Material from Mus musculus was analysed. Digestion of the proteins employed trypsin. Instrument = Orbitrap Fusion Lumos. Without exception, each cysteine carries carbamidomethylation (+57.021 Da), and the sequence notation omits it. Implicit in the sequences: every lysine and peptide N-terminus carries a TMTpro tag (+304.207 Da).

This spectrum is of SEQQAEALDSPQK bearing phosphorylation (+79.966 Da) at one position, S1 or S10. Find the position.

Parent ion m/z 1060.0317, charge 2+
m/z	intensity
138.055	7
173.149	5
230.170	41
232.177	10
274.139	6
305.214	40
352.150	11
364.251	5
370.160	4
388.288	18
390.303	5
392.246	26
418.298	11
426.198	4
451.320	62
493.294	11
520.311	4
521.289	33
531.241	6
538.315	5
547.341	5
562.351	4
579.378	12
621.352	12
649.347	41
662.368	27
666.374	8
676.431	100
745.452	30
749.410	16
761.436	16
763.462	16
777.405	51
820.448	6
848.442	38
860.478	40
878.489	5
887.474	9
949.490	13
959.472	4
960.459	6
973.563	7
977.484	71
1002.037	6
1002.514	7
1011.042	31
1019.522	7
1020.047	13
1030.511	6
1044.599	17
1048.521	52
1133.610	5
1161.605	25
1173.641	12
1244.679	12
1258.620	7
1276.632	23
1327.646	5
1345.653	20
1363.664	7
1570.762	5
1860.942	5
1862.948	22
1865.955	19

Agreement with b4 at 777.405, b6 at 977.484 and b7 at 1048.521 is found for S10 but not for S1. The modification lies on S10, hence SEQQAEALDS[Phospho]PQK.

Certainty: 99%
Fragment ions: 305.214: tag ion, 364.251: a1, 392.246: b1, 451.320: y1, 493.294: a2, 521.289: b2, 562.351: y2-NH3, 579.378: y2, 621.352: a3, 649.347: b3, 676.431: y3, 745.452: y4-H3PO4, 749.410: a4, 777.405: b4, 820.448: a5, 848.442: b5, 860.478: y5-H3PO4, 949.490: a6, 959.472: b6-H2O, 960.459: b6-NH3, 973.563: y6-H3PO4, 977.484: b6, 1011.042: prec-H3PO4 2+, 1030.511: b7-H2O, 1044.599: y7-H3PO4, 1048.521: b7, 1133.610: a8, 1161.605: b8, 1173.641: y8-H3PO4, 1244.679: y9-H3PO4, 1258.620: b9-H2O, 1276.632: b9, 1345.653: b10-H3PO4, 1570.762: b12-H3PO4